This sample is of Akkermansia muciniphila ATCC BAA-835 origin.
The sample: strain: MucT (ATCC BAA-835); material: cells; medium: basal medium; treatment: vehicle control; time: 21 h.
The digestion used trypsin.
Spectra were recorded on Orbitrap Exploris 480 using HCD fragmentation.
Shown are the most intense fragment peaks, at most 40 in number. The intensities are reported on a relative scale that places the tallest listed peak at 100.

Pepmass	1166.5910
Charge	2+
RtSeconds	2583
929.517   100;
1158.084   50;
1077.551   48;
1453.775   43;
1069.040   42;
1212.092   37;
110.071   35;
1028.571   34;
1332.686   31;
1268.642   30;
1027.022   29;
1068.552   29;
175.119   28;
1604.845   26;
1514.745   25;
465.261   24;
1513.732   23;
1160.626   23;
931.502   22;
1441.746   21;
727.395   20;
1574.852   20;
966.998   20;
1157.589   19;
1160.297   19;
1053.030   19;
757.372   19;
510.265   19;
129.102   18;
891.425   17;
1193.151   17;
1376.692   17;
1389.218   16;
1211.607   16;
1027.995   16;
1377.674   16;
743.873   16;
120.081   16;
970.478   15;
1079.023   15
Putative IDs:
  NIGDAEKYYNFEKIVEMIR - high, 90%
Elemental formula: C105H162N26O32S; Calculated mass: 2331.1569 Da; Intensity explained: 20%; From protein: alpha-L-fucosidase (Amuc_0392, B2UNB9); Residues: 219-237; Observed mass: 2331.167 Da; Stretches of unproven order: N1-I2, G3-D4, A5-K7, Y9-I18
Peak assignments: 1158.084 = precursor-NH3²⁺; 175.119 = y1; 1604.845 = y12; 1441.746 = y11; 966.998 = y15²⁺; 1157.589 = precursor-H2O²⁺; 1053.030 = y17²⁺; 891.425 = b8; 120.081 = imm. F